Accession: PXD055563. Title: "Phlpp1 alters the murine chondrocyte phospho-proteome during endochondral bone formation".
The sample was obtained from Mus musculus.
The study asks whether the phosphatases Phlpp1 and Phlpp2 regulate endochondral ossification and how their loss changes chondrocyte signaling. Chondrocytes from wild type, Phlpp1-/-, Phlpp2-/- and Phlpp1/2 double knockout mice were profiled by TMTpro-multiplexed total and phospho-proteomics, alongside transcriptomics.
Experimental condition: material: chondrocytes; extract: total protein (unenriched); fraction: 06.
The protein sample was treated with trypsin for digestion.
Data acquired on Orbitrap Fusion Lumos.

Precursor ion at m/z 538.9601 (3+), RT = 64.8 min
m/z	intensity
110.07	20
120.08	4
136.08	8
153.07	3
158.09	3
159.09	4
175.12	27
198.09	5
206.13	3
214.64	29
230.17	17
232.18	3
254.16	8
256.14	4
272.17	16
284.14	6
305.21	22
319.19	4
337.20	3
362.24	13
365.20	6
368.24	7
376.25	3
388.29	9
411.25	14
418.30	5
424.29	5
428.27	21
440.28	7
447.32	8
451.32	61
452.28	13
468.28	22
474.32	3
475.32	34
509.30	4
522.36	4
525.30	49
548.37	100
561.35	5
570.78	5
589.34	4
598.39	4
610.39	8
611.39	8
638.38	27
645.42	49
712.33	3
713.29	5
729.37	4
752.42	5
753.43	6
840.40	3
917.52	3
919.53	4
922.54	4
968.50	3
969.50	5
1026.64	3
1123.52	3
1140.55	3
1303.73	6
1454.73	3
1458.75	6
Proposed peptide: [TMTpro]-GLPWQGEDPRR
How sure: 0.98
Not ruled out: -
Chemical formula: C65[13C]7H112N20[15N]2O20; Precursor error: -0.9 ppm; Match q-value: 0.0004; Protein match: Unconventional myosin-IXb (Myo9b, Q9QY06); Residues: 752-762; Taxon: Mus musculus; Measured neutral mass: 1613.858 Da
Interpreted peaks:
y1-NH3	158.09
W immonium	159.09
y1	175.12
y3-NH3^2+	206.13
y3^2+	214.64
whole tag	305.21
b1	362.24
y3-NH3	411.25
y3	428.27
a2	447.32
b2	475.32
y9^2+	570.78
y6-NH3	712.33
int. PWQGED	713.29
y6	729.37
y7-NH3	840.40
y9-NH3	1123.52
y9	1140.55